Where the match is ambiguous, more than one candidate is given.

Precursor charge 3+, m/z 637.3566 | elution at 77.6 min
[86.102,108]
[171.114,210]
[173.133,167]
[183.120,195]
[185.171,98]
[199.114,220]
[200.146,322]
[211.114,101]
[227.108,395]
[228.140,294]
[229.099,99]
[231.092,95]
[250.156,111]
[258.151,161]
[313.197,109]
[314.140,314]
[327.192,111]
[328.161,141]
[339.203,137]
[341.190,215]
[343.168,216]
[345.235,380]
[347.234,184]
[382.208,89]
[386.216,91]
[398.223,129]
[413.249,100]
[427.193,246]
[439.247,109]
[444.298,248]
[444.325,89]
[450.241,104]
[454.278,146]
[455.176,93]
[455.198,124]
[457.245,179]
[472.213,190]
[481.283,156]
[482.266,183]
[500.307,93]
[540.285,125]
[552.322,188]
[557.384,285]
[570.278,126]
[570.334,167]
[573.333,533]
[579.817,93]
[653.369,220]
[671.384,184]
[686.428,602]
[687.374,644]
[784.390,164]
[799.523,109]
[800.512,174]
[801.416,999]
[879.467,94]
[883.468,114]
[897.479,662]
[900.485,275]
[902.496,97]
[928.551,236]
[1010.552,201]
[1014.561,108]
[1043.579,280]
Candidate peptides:
- IGSIQATPELVNNPESLK, almost certain, 99%
Formula: C83H140N22O29
Calculated mass: 1909.0157 Da
Intensity explained: 44%
Backbone bonds with an ion: 10 of 17
Precursor neutral mass: 1909.048 Da
Peak annotations: 171.114 b2 | 258.151 b3 | 314.140 int. PES | 328.161 int. VNN | 347.234 y3 | 455.198 int. NNPE | 481.283 b5-18 | 482.266 b5-17 | 552.322 b6-18 | 570.334 b6 | 573.333 y5 | 653.369 b7-18 | 671.384 b7 | 687.374 y6 | 784.390 y7-17 | 801.416 y7 | 879.467 b9-18 | 883.468 y8-17 | 897.479 b9 | 900.485 y8 | 1010.552 b10
Probably co-isolated: INDEIEIVGIR [z=2] - 228.140 b2 | 343.168 b3 | 345.235 y3 | 444.298 y4 | 472.213 b4 | 557.384 y5 | 686.428 y6 | 799.523 y7 | 928.551 y8 | 1043.579 y9

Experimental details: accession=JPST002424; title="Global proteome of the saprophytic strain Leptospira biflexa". Leptospira biflexa cell proteins separated by SDS-PAGE; lanes cut into sections, in-gel digested, analysed by LC-MS/MS on a Q Exactive. Conditions of this sample: organism: Leptospira biflexa; strain: serovar Patoc strain Patoc 1 (Paris); fraction: gel section 9. Protease used: trypsin. The spectra were recorded on Q Exactive.